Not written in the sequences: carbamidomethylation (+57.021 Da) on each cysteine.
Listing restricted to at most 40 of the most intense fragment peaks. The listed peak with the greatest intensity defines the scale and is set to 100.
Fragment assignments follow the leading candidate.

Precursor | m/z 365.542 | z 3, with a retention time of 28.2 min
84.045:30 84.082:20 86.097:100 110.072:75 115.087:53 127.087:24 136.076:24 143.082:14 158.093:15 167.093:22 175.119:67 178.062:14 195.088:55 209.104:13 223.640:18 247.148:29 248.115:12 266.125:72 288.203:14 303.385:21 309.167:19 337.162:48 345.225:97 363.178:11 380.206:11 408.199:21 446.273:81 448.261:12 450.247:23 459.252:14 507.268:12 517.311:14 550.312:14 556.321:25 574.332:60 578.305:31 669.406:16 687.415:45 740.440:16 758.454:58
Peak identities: y1 = 175.119; y2 = 288.203; y3 = 345.225; y4 = 446.273; y4^2 = 223.640; y5 = 517.311; y6 = 574.332; y7 = 687.415; y8 = 758.454; y9^2 = 448.261; b2 = 143.082; b4 = 337.162; b5 = 408.199; b7 = 578.305; y1-17 = 158.093; y6-18 = 556.321; y7-18 = 669.406; y8-18 = 740.440; a2 = 115.087; a4 = 309.167; a5 = 380.206; a7 = 550.312; internal GH-28 = 167.093; internal GH = 195.088; internal HA = 209.104; internal AGH = 266.125; Imm-L/I = 86.097; Imm-H = 110.072
Candidate: AAGHALGATGIR
Match probability: 99%
Alternative assignments: none
Modified residues: none | Cleavages seen: 10 of 11 | Precursor neutral mass: 1093.604 Da | Order taken from the database: none

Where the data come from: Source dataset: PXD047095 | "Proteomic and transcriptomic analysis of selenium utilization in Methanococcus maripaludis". The sample was taken from Methanococcus maripaludis. Sample details: strain: JJ (DSM 2067); genome: CP026606; material: cells; medium: McSe medium. Cleavage enzyme: trypsin. Instrument: Q Exactive (fragmentation by HCD).